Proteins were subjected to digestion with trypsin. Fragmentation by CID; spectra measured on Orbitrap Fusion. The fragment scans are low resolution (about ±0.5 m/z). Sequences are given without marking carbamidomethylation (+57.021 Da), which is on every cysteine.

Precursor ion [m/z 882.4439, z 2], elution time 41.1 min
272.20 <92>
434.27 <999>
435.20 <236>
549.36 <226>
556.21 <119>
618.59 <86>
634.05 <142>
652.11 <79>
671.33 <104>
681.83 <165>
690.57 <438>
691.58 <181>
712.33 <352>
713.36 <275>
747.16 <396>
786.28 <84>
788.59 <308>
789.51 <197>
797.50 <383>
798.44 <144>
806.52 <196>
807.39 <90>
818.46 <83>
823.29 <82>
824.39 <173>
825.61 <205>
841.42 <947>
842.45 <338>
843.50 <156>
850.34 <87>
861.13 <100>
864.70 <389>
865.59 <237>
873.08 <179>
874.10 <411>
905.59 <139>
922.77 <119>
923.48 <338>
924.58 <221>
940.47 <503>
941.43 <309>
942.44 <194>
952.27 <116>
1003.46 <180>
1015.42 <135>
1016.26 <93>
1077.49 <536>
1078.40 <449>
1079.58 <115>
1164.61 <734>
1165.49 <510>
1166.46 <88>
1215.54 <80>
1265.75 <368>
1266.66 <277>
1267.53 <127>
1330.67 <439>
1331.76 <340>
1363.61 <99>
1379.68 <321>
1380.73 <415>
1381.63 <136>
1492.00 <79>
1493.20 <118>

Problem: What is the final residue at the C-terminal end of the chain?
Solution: Arginine, R.

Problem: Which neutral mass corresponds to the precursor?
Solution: The expression (m/z − 1.00728) × 2 evaluates to 1762.873 Da.

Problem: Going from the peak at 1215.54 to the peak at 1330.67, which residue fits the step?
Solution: Peak-to-peak difference 115.13; matches aspartate (D), residue mass 115.03.

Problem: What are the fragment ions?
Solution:
y_4	434.27
y_5 +D	549.36
y_6 +Y	712.33
y_7 +E	841.42
y_8 +V	940.47
y_9 +H	1077.49
y_10 +S	1164.61
y_11 +T	1265.75
y_12 +N	1379.68
y_12++	690.57
y_13++ +I	747.16
y_14++ +T	797.50
b_3 +GIT	272.20
b_9	923.48
b_11 +EY	1215.54
b_12 +D	1330.67
b_8-H2O	806.52
b_9-H2O	905.59
b_8 or y_7-NH3	824.39
y_4 iso1	435.20
y_7 iso1	842.45
b_9 iso1	924.58
y_8 iso1	941.43
y_9 iso1	1078.40
y_10 iso1	1165.49
y_11 iso1	1266.66
b_12 iso1	1331.76

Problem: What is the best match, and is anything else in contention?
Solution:
  GITINTSHVEYDSATR [99%]

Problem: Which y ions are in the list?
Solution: y4, y5, y6, y7, y8, y9, y10, y11, y12, y13 and y14.

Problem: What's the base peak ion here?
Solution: The annotation at m/z 434.27 is y_4, which stands for the last 4 residues (SATR), charge 1+.